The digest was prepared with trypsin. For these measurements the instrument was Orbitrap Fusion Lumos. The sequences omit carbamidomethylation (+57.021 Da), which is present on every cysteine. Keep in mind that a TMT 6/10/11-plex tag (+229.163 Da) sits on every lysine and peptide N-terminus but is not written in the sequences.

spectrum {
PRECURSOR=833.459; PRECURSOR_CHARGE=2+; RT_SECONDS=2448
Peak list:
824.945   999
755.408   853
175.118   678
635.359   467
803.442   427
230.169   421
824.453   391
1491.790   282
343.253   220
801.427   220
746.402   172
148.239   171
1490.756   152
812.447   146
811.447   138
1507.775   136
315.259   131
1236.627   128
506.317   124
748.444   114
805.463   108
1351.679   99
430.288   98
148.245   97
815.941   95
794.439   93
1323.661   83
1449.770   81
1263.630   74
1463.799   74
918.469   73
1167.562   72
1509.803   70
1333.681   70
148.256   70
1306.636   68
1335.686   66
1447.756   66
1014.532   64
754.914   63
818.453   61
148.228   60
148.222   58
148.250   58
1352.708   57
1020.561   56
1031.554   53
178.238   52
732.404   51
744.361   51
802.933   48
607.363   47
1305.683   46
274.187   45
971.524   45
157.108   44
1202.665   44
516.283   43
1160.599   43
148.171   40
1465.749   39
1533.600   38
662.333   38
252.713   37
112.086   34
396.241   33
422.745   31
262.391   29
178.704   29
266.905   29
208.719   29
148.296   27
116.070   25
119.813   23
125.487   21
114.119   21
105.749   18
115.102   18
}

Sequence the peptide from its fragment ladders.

The 2+ precursor at m/z 833.459 corresponds to a neutral mass of 1664.903 Da.

In the y series, reading runs from the C-terminus and begins at water plus a proton (19.018):
y1 175.118: +156.100 = R
y3 430.288: +255.170 = a gap (could be R + V, in either order)
y(n) 918.469: +488.181 = residues not identified by this step
y(n) 1031.554: +113.085 = L/I
y(n) 1160.599: +129.045 = E
y(n) 1323.661: +163.062 = Y
MH+ - last y ion: 342.25 = L/I with the terminal +229.16

b-ion series, N-terminus onward, starting at 1.007 (a proton):
b1 343.253: +342.246 = L/I with the terminal +229.16
b2 506.317: +163.064 = Y
b3 635.359: +129.042 = E
b4 748.444: +113.085 = L/I
b5 805.463: +57.019 = G
b(n) 1020.561: +215.098 = a gap (could be N + T, or Q + S, in either order)
b(n) 1236.627: +216.066 = a gap (could be D + T, or E + S, in either order)
b(n) 1335.686: +99.059 = V
b(n) 1491.790: +156.104 = R
Interval from the last b ion to the full peptide (MH+ less H2O): 156.11 = R

These singly charged ions give only part of the sequence: LYELG[215.098 Da][216.066 Da]VRR. Each L may be isoleucine.

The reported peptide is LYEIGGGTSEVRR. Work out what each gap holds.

GGT weighs 215.091, for the gap of 215.098.
SE weighs 216.075, for the gap of 216.066.
Whole peptide: calculated 1664.905 Da, measured 1664.903.

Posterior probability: 0.99
Ion assignments: 112.086: immonium R-17; 157.108: y(1)-18; 175.118: y(1); 230.169: whole tag; 315.259: a(1); 343.253: b(1); 430.288: y(3); 506.317: b(2); 516.283: y(10)^2; 607.363: a(3); 635.359: b(3); 662.333: y(12)^2; 746.402: b(12)^2; 748.444: b(4); 805.463: b(5); 824.453: precursor-18^2; 824.945: precursor-17^2; 918.469: y(9); 1014.532: y(10)-17; 1020.561: b(8); 1031.554: y(10); 1160.599: y(11); 1236.627: b(10); 1306.636: y(12)-17; 1323.661: y(12); 1335.686: b(11); 1463.799: a(12); 1491.790: b(12)